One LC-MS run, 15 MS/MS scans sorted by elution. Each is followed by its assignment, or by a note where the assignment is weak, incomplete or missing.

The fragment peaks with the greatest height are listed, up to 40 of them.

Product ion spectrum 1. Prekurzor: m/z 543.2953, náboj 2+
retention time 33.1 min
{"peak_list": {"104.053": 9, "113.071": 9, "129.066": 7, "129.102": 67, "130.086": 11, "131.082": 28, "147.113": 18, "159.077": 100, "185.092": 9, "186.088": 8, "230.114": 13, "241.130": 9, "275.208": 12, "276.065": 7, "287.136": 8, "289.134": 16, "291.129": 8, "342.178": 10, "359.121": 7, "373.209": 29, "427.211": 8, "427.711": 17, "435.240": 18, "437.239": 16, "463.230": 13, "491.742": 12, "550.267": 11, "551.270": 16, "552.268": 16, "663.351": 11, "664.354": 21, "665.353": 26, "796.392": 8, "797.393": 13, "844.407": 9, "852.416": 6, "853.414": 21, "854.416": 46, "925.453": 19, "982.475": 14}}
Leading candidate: LKNEDIPEK
ID confidence: 90%
Chemical formula: C47H80N12O17
Matched intensity: 19%
Observed mass: 1084.576 Da
Order not shown by the fragments: L1-K2, N3-I6, P7-E8
What each peak is:
129.102  y1-H2O
130.086  y1-NH3
147.113  y1
373.209  y3
844.407  y7

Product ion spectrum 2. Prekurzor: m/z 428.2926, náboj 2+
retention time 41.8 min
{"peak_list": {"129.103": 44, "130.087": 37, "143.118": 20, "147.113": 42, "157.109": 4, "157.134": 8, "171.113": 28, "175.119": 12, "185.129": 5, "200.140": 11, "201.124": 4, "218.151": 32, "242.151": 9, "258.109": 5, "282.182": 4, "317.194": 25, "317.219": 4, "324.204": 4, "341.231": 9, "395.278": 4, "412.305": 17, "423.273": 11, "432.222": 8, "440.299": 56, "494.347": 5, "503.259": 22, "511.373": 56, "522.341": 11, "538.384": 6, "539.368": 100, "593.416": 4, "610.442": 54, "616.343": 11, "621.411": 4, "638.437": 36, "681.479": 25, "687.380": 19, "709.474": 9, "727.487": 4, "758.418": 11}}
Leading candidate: RLAVVVAK
ID confidence: 99%
Chemical formula: C39H74N12O9
Matched intensity: 80%
Observed mass: 854.571 Da
Order not shown by the fragments: R1-A3
What each peak is:
129.103  y1-H2O
130.087  y1-NH3
143.118  internal AV-CO
147.113  y1
157.134  internal LA-CO
171.113  internal AV
185.129  internal LA
200.140  y2-H2O
201.124  y2-NH3
218.151  y2
317.219  y3
324.204  b3-NH3
341.231  b3
412.305  a4
423.273  b4-NH3
440.299  b4
511.373  a5
522.341  b5-NH3
539.368  b5
610.442  a6
621.411  b6-NH3
638.437  b6
681.479  a7
709.474  b7

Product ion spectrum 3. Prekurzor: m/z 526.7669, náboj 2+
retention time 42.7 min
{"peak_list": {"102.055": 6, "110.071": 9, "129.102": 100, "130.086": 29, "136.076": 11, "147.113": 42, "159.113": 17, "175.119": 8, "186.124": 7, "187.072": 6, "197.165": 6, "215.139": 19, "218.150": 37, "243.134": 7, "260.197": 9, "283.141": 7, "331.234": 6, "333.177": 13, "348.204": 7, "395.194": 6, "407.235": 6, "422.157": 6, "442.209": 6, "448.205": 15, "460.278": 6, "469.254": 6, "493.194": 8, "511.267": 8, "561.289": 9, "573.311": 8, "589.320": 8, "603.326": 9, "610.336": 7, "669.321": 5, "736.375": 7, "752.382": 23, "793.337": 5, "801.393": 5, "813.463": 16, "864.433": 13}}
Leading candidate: VTNDYALEK
ID confidence: 75%
Competing matches: another sequence or form [25%]
Observed mass: 1051.519 Da
What each peak is:
102.055  immonium E
129.102  y1-H2O
130.086  y1-NH3
136.076  immonium Y
147.113  y1
460.278  y4

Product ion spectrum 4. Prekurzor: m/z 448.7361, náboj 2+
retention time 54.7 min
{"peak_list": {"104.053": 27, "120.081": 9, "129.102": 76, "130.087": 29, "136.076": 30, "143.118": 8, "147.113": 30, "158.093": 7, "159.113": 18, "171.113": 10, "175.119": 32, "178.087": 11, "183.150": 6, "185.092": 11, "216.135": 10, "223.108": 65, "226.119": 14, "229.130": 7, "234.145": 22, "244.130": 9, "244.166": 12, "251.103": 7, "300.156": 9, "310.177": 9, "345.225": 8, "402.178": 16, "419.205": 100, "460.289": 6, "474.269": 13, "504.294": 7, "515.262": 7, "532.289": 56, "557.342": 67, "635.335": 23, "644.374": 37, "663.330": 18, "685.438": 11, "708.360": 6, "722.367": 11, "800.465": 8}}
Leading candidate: RFDLMSK
ID confidence: 99%
Chemical formula: C39H65N11O11S
Matched intensity: 50%
Observed mass: 895.458 Da
Order not shown by the fragments: R1-D3
What each peak is:
104.053  immonium M
120.081  immonium F
129.102  y1-H2O
130.087  y1-NH3
147.113  y1
216.135  y2-H2O
234.145  y2
402.178  b3-NH3
419.205  b3
504.294  a4
515.262  b4-NH3
532.289  b4
635.335  a5
663.330  b5

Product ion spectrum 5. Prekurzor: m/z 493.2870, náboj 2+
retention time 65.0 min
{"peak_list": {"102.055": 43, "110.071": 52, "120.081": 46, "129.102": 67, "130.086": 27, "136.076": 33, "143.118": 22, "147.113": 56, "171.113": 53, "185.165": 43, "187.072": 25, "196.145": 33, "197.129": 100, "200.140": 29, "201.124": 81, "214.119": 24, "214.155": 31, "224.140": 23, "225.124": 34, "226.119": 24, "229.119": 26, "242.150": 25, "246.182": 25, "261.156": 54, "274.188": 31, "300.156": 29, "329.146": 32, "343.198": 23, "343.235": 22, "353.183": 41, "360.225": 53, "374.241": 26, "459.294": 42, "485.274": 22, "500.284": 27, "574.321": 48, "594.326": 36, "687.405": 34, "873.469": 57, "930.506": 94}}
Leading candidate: QLELQINK
ID confidence: 99%
Chemical formula: C43H76N12O14
Matched intensity: 32%
Observed mass: 984.559 Da
Order not shown by the fragments: Q1-L2, E3-Q5
What each peak is:
102.055  immonium E
129.102  y1-H2O
130.086  y1-NH3
147.113  y1
214.155  a2
224.140  b2-H2O
225.124  b2-NH3
242.150  b2
261.156  y2
343.198  a3
353.183  b3-H2O
374.241  y3
485.274  y4-NH3
594.326  b5-H2O
Apparently also in the isolation window: LGELDVNVK [z=2] - b2 171.113, y2 246.182, b3 300.156, y3 360.225, y4 459.294, y5 574.321, y6 687.405, y8 873.469

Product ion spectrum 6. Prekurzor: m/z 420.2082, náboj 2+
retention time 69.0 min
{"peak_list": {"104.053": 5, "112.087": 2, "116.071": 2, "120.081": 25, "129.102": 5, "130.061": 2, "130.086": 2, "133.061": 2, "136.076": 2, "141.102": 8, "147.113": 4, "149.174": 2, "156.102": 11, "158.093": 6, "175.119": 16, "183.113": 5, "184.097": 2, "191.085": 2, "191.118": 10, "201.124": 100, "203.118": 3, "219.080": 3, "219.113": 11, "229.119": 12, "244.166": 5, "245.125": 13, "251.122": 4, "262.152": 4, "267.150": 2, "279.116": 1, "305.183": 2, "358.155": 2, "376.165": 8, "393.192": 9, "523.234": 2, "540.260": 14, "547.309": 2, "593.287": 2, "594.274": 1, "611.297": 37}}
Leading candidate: DIAFMSR
ID confidence: 99%
Chemical formula: C36H58N10O11S
Matched intensity: 82%
Observed mass: 838.402 Da
Order not shown by the fragments: D1-I2
What each peak is:
104.053  immonium M
112.087  immonium R-NH3
120.081  immonium F
158.093  y1-NH3
175.119  y1
191.085  internal MS-CO
191.118  internal AF-CO
201.124  a2
219.080  internal MS
219.113  internal AF
229.119  b2
245.125  y2-NH3
251.122  internal FM-CO
262.152  y2
279.116  internal FM
376.165  y3-NH3
393.192  y3
523.234  y4-NH3
540.260  y4
593.287  y5-H2O
594.274  y5-NH3
611.297  y5

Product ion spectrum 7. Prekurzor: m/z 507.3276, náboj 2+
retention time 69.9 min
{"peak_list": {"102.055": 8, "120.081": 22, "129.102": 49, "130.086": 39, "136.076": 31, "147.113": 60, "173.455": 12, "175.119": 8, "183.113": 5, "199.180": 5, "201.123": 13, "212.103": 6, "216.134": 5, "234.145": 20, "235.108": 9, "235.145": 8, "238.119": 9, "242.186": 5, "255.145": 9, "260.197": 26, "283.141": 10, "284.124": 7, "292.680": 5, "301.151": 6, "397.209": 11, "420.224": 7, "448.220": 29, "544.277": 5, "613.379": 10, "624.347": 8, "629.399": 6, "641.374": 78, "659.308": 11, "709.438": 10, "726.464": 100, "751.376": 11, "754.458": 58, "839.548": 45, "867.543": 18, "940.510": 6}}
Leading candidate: RLGSLGGILK
ID confidence: 85%
Competing matches: KERNILLK [5%]
Another sequence also explains some of the peaks.
Chemical formula: C45H84N14O12
Matched intensity: 66%
Observed mass: 1012.641 Da
Order not shown by the fragments: R1-G6
What each peak is (top candidate):
129.102  y1-H2O
130.086  y1-NH3
147.113  y1
183.113  internal SL-H2O
201.123  internal SL
242.186  y2-H2O
260.197  y2
292.680  b6(2+)
613.379  a7
624.347  b7-NH3
641.374  b7
726.464  a8
754.458  b8
839.548  a9
867.543  b9

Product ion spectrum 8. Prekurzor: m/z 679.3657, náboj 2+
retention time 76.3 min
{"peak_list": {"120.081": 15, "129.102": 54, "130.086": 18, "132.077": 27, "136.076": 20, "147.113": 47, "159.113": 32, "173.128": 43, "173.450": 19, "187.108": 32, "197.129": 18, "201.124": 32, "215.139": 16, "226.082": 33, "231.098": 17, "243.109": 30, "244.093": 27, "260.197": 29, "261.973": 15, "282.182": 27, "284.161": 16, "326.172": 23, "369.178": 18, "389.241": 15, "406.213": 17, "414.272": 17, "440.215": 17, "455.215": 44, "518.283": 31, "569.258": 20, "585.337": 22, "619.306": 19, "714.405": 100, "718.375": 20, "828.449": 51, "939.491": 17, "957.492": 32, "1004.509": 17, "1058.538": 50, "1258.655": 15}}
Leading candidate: VSLTENPVEEIK
ID confidence: 99%
Chemical formula: C59H100N14O22
Matched intensity: 74%
Observed mass: 1356.717 Da
Order not shown by the fragments: P7-V8
What each peak is:
129.102  y1-H2O
130.086  y1-NH3
147.113  y1
159.113  a2
173.128  internal SL-CO
187.108  b2
197.129  internal PV
201.124  internal SL
215.139  internal LT
226.082  internal EN-H2O
231.098  internal TE
244.093  internal EN
260.197  y2
282.182  b3-H2O
326.172  internal PVE
389.241  y3
406.213  y7-NH3(2+)
440.215  internal ENPV
455.215  internal PVEE
518.283  y4
714.405  y6
828.449  y7
957.492  y8
1058.538  y9
1258.655  y11

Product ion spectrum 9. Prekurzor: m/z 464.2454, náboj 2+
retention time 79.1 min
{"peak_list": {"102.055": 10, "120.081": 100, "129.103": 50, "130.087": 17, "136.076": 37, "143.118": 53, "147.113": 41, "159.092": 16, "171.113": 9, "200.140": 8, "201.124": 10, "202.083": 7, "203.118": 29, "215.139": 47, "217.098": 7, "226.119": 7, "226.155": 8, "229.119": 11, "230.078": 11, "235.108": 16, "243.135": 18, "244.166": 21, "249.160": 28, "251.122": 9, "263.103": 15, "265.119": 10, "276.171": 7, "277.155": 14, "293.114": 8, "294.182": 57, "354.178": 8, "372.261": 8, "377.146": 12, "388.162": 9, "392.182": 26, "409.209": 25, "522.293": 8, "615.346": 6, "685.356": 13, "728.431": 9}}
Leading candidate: LEYIDFK
ID confidence: 99%
Chemical formula: C45H66N8O13
Matched intensity: 67%
Observed mass: 926.476 Da
Order not shown by the fragments: L1-E2
What each peak is:
102.055  immonium E
120.081  immonium F
129.103  y1-H2O
130.087  y1-NH3
136.076  immonium Y
147.113  y1
201.124  internal ID-CO
215.139  a2
229.119  internal ID
235.108  internal DF-CO
243.135  b2
263.103  internal DF
265.119  internal EY-CO
276.171  y2-H2O
277.155  y2-NH3
293.114  internal EY
294.182  y2
392.182  y3-NH3
409.209  y3
522.293  y4
685.356  y5

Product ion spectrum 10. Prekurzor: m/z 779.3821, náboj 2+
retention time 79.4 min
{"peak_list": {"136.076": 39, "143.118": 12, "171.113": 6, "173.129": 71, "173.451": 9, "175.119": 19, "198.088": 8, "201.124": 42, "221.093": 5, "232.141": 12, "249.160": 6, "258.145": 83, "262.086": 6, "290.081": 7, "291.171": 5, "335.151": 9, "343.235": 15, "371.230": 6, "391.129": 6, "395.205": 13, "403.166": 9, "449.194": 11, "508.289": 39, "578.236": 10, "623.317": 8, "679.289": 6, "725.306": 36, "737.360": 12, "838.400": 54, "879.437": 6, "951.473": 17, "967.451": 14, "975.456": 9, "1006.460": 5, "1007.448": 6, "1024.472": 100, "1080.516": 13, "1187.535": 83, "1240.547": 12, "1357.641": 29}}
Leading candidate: SIGLYGETNDLYGR
ID confidence: 99%
Chemical formula: C68H104N18O24
Matched intensity: 78%
Observed mass: 1556.750 Da
Order not shown by the fragments: S1-I2
What each peak is:
136.076  immonium Y
143.118  internal IG-CO
171.113  internal IG
173.129  a2
175.119  y1
201.124  b2
221.093  internal YG
232.141  y2
258.145  b3
343.235  a4
371.230  b4
395.205  y3
508.289  y4
623.317  y5
737.360  y6
838.400  y7
967.451  y8
1006.460  y9-H2O
1007.448  y9-NH3
1024.472  y9
1187.535  y10
1357.641  y12
Apparently also in the isolation window: GSATC[Carbamidomethyl]ELIFENC[Carbamidomethyl]R [z=2] - y2 335.151, y3 449.194, y4 578.236, y5 725.306, y7 951.473, y8 1080.516, y9 1240.547

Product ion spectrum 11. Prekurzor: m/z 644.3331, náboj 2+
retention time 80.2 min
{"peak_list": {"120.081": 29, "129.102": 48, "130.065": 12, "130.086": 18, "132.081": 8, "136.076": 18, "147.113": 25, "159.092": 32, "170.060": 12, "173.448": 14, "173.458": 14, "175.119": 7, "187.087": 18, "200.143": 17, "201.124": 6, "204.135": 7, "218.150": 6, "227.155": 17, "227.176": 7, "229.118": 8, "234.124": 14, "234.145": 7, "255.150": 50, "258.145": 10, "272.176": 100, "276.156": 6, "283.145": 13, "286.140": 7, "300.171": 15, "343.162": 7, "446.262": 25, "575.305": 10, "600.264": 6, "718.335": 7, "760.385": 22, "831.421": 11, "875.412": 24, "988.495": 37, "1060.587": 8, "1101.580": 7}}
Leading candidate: WIIDGQEGLEK
ID confidence: 99%
Chemical formula: C58H90N14O19
Matched intensity: 57%
Observed mass: 1286.652 Da
Order not shown by the fragments: G5-Q6, G8-L9
What each peak is:
129.102  y1-H2O
130.086  y1-NH3
147.113  y1
159.092  immonium W
201.124  internal ID-CO
227.176  internal II
229.118  internal ID
258.145  y2-H2O
272.176  a2
276.156  y2
286.140  internal IDG
300.171  b2
446.262  y4
575.305  y5
760.385  y7
875.412  y8
988.495  y9
1101.580  y10

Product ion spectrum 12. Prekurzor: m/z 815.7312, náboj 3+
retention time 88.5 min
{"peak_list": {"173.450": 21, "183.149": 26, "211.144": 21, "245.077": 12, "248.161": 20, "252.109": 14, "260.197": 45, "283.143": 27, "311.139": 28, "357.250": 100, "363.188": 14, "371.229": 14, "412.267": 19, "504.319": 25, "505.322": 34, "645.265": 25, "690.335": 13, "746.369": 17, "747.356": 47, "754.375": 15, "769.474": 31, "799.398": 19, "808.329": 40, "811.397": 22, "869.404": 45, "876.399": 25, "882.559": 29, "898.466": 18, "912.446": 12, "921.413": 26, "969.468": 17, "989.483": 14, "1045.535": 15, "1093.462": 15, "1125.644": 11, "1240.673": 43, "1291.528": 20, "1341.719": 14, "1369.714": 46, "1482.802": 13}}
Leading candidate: DLNNKVDVFIC[Carbamidomethyl]GTGTGGSFSGTAK
ID confidence: 90%
Chemical formula: C104H165N29O37S
Matched intensity: 12%
Observed mass: 2444.172 Da
Order not shown by the fragments: D1-D7, I10-T13, G17-K24
What each peak is:
754.375  y8
799.398  b7
811.397  y9
898.466  b8
912.446  y10
969.468  y11
1045.535  b9

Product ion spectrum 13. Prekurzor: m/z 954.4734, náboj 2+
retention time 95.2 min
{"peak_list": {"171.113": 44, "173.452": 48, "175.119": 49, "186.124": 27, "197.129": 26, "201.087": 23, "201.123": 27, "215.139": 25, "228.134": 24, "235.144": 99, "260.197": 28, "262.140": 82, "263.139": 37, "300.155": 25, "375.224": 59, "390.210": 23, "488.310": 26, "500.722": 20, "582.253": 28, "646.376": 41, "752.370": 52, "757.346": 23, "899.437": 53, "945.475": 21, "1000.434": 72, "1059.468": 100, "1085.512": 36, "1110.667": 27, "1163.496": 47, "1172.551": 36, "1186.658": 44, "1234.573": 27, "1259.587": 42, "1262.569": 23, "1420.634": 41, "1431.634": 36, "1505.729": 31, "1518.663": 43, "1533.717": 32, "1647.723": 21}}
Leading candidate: ENDRIENEYVSALLDK
ID confidence: 90%
Chemical formula: C81H130N22O31
Matched intensity: 37%
Observed mass: 1906.932 Da
Order not shown by the fragments: E1-E6, N7-E8, S11-A12, D15-K16
What each peak is:
262.140  y2
375.224  y3
488.310  y4
500.722  b8(2+)
582.253  b9(2+)
646.376  y6
757.346  b6
945.475  prec-H2O(2+)
1000.434  b8
1163.496  b9
1234.573  a10
1262.569  b10
1420.634  b12
1505.729  a13
1533.717  b13

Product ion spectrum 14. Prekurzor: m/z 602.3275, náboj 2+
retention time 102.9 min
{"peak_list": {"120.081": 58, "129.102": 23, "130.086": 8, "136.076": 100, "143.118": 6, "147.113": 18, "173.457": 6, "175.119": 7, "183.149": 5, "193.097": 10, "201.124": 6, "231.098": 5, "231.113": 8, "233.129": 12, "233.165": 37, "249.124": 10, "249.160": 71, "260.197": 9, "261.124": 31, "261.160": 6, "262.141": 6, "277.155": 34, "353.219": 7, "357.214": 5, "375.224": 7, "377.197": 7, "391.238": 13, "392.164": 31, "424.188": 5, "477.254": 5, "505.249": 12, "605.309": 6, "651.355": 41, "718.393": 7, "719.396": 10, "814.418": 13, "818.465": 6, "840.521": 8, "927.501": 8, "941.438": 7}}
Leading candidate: LYLYPYMLK
ID confidence: 99%
Chemical formula: C61H90N10O13S
Matched intensity: 63%
Observed mass: 1202.640 Da
Order not shown by the fragments: L1-Y2, P5-Y6
What each peak is:
129.102  y1-H2O
130.086  y1-NH3
136.076  immonium Y
147.113  y1
233.129  internal YP-CO
249.160  a2
260.197  y2
261.124  internal YP
277.155  b2
391.238  y3
392.164  internal PYM
424.188  internal YPY
505.249  internal PYML
651.355  y5
814.418  y6
927.501  y7

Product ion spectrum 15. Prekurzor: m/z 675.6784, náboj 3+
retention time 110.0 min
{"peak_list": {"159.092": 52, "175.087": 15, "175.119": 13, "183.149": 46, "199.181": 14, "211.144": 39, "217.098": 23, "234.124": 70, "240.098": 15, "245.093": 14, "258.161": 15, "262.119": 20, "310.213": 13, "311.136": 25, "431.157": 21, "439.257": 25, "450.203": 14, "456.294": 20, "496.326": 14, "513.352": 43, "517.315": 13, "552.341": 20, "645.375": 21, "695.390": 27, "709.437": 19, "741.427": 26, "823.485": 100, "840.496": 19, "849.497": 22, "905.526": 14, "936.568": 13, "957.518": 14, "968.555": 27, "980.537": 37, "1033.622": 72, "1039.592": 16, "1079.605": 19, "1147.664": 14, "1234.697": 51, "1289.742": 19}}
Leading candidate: NFDEWVSNPIFYPIRK
ID confidence: 90%
Chemical formula: C97H137N23O25
Matched intensity: 54%
Observed mass: 2024.013 Da
Order not shown by the fragments: N1-F2, D3-V6, F11-Y12, P13-K16
What each peak is:
159.092  immonium W
183.149  internal PI-CO
211.144  internal PI
234.124  a2
245.093  b2-NH3
262.119  b2
431.157  internal DEW
496.326  y4-NH3
513.352  y4
517.315  y8(2+)
823.485  y6
936.568  y7
1033.622  y8
1147.664  y9
1234.697  y10

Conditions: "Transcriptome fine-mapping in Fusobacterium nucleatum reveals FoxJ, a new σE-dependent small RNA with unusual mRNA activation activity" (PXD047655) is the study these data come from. Sampled organism(s): Fusobacterium nucleatum subsp. nucleatum ATCC 23726. Conditions of this sample: strain: ATCC 23726; material: cells; genome: NZ_CP028109.1. The protease here was trypsin. MS instrument: Orbitrap Fusion | fragmentation: HCD.